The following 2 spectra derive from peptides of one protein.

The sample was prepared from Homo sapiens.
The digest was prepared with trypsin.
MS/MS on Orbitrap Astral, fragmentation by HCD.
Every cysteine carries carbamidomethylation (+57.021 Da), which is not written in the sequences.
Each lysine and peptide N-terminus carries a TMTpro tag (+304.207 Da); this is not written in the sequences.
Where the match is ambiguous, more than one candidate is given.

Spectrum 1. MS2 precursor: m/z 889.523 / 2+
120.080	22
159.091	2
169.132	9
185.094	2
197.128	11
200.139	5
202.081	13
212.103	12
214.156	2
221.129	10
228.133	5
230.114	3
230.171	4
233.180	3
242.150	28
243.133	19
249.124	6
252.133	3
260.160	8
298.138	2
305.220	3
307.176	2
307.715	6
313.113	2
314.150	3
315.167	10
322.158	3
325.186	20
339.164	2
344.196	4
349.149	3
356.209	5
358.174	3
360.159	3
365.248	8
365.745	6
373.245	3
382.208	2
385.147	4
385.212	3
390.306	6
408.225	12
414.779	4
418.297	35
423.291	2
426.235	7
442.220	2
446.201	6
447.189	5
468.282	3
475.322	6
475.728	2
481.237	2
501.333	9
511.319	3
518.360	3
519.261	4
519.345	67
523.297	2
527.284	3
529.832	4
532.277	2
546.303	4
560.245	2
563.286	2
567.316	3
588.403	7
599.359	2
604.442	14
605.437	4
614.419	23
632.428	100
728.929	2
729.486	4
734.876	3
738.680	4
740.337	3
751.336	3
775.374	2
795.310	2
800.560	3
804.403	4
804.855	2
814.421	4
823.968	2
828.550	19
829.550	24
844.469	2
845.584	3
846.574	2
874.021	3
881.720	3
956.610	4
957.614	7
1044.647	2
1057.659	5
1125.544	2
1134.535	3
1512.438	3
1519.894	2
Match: ITIPVQTFSNLQI (prob. 0.99)
Annotation: b3 = 632.428, b2 = 519.345, b1 = 418.297, y2-H2O = 242.150, b3-H2O = 614.419, immonium F = 120.080, internal-PVQ = 325.186, y2-NH3 = 243.133, b5 = 828.550, a3 = 604.442, internal-SN = 202.081, internal-QT-H2O = 212.103, internal-PV = 197.128, internal-TF-CO = 221.129, internal-SNL = 315.167, b2-H2O = 501.333, internal-PV-CO = 169.132, y2 = 260.160, internal-PVQT = 426.235, a1 = 390.306, internal-TF = 249.124, internal-VQ-CO = 200.139, b7 = 1057.659, internal-VQ = 228.133, b6 = 956.610, b4 = 729.486, internal-FSN = 349.149, y3 = 373.245, a5 = 800.560, internal-QT = 230.114

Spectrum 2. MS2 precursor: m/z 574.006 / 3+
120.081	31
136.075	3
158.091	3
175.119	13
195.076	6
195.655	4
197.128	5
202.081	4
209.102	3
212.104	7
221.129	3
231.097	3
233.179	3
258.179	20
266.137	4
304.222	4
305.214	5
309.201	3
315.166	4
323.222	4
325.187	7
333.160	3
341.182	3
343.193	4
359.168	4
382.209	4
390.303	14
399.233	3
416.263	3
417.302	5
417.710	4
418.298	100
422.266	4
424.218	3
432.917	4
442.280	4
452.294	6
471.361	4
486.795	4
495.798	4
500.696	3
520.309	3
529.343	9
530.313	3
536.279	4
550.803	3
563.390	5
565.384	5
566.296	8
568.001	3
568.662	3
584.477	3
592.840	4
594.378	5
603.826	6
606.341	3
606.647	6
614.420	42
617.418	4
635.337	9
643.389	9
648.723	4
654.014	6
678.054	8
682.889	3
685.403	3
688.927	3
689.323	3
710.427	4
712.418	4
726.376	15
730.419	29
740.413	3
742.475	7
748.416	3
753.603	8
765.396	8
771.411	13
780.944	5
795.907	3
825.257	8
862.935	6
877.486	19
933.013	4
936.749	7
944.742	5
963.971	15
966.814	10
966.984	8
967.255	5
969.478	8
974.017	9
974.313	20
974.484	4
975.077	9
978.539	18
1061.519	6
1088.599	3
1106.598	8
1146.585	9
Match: IPVQTFSNLQIR (prob. 0.99)
Annotation: b1 = 418.298, b3 = 614.420, immonium F = 120.081, y6 = 730.419, y7 = 877.486, y8 = 978.539, a1 = 390.303, y1 = 175.119, y4 = 529.343, y5 = 643.389, y9 = 1106.598, b4 = 742.475, internal-PVQ = 325.187, cleaved tag = 305.214, internal-PV = 197.128, y6-H2O = 712.418, internal-SN = 202.081, internal-SNL = 315.166, y1-NH3 = 158.091, p-H2O 3+ = 568.001, y9-H2O = 1088.599, y3-NH3 = 399.233, y3 = 416.263

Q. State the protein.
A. Glial fibrillary acidic protein (GFAP, P14136).

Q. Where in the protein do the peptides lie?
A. ITIPVQTFSNLQI (377-389), IPVQTFSNLQIR (379-390).

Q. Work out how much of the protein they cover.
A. 3% (14 of 432 residues).